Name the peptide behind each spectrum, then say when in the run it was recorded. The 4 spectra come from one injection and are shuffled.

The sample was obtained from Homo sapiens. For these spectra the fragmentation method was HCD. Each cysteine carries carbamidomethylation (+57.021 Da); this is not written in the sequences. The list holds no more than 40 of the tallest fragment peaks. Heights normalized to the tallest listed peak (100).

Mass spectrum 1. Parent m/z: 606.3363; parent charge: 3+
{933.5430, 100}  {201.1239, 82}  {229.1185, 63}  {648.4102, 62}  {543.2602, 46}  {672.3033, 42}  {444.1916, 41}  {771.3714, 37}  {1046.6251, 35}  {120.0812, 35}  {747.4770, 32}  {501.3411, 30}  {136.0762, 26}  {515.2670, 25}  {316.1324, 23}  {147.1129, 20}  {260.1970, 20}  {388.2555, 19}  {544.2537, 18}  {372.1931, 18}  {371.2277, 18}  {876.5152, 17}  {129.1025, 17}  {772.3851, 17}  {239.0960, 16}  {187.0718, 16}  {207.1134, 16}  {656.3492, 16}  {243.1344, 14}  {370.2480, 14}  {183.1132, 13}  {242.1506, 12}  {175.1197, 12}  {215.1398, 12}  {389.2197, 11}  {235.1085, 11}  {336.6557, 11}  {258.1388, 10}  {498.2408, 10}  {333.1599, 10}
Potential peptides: {"VEPAM[+15.9949]QVIGEVFLQIK": 0.99}
Fragment matches: 147.1129 y1; 260.1970 y2; 388.2555 y3; 501.3411 y4; 648.4102 y5; 747.4770 y6; 876.5152 y7; 933.5430 y8; 1046.6251 y9; 229.1185 b2; 672.3033 b6; 771.3714 b7; 129.1025 y1-H2O; 370.2480 y3-H2O; 371.2277 y3-NH3; 201.1239 a2; 187.0718 int(GE); 242.1506 int(LQ); 316.1324 int(PAM[+15.9949]); 389.2197 int(FLQ); 444.1916 int(PAM[+15.9949]Q); 543.2602 int(PAM[+15.9949]QV); 656.3492 int(PAM[+15.9949]QVI); 120.0812 F immonium
RT (min): 57.4

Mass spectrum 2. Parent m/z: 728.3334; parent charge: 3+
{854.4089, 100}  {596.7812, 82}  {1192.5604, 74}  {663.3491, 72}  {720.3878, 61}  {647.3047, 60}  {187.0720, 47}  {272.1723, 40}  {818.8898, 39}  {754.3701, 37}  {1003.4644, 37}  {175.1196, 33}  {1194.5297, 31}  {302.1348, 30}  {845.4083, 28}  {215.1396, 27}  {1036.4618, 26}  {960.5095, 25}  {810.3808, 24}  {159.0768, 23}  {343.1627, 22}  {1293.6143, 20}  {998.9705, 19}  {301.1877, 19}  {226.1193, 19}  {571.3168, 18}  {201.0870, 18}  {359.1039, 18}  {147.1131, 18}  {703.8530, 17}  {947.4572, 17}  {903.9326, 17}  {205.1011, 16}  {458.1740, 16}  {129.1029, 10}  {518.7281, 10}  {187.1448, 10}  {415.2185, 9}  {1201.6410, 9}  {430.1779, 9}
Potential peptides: {"ECSVAETLTPEEEHHMKR": 0.99}
Fragment matches: 175.1196 y1; 571.3168 y4; 1192.5604 y9; 596.7812 y9++; 1293.6143 y10; 647.3047 y10++; 703.8530 y11++; 754.3701 y12++; 818.8898 y13++; 854.4089 y14++; 903.9326 y15++; 947.4572 y16++; 810.3808 y13-NH3++; 845.4083 y14-H2O++; 359.1039 b3-H2O; 458.1740 b4-H2O; 187.1448 int(TL-CO); 201.0870 int(AE); 215.1396 int(TL); 302.1348 int(AET); 415.2185 int(AETL)
RT (min): 36.1

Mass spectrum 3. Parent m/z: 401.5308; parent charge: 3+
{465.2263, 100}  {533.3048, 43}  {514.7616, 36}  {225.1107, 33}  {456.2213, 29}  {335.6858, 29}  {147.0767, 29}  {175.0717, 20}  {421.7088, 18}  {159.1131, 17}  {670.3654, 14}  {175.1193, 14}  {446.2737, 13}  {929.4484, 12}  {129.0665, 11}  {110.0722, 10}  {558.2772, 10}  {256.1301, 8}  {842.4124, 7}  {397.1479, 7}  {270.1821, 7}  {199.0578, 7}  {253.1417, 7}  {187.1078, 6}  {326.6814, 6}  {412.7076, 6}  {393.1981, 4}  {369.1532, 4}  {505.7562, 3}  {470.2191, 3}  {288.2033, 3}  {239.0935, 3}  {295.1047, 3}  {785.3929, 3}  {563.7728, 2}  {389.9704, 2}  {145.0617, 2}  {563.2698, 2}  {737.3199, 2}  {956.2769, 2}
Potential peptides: {"SSVSGDHSGTLR": 0.99}
Fragment matches: 175.1193 y1; 288.2033 y2; 446.2737 y4; 533.3048 y5; 670.3654 y6; 335.6858 y6++; 785.3929 y7; 393.1981 y7++; 842.4124 y8; 421.7088 y8++; 929.4484 y9; 465.2263 y9++; 514.7616 y10++; 558.2772 y11++; 175.0717 b2; 326.6814 y6-H2O++; 412.7076 y8-H2O++; 456.2213 y9-H2O++; 505.7562 y10-H2O++; 256.1301 b3-H2O; 147.0767 a2; 145.0617 int(SG); 159.1131 int(SV-CO); 187.1078 int(SV); 397.1479 int(SGDH); 110.0722 H immonium
RT (min): 23.6

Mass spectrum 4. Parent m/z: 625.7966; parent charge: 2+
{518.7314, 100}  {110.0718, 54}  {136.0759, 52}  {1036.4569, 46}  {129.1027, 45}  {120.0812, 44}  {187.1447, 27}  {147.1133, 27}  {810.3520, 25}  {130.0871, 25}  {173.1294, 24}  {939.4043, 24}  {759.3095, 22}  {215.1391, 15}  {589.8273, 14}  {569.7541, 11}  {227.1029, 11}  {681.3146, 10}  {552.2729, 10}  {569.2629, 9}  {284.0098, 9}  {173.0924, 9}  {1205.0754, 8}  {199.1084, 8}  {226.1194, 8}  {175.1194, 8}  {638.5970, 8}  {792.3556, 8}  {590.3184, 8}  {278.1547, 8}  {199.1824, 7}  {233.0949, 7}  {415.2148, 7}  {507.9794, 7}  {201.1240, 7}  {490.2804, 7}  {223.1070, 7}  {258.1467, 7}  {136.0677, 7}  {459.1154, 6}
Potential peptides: {"LTPEEEHHMK": 0.99}
Fragment matches: 147.1133 y1; 278.1547 y2; 415.2148 y3; 552.2729 y4; 681.3146 y5; 810.3520 y6; 939.4043 y7; 1036.4569 y8; 518.7314 y8++; 569.2629 y9++; 215.1391 b2; 129.1027 y1-H2O; 130.0871 y1-NH3; 792.3556 y6-H2O; 187.1447 a2; 199.1084 int(TP); 227.1029 int(PE); 759.3095 int(PEEEHH); 110.0718 H immonium
RT (min): 45.2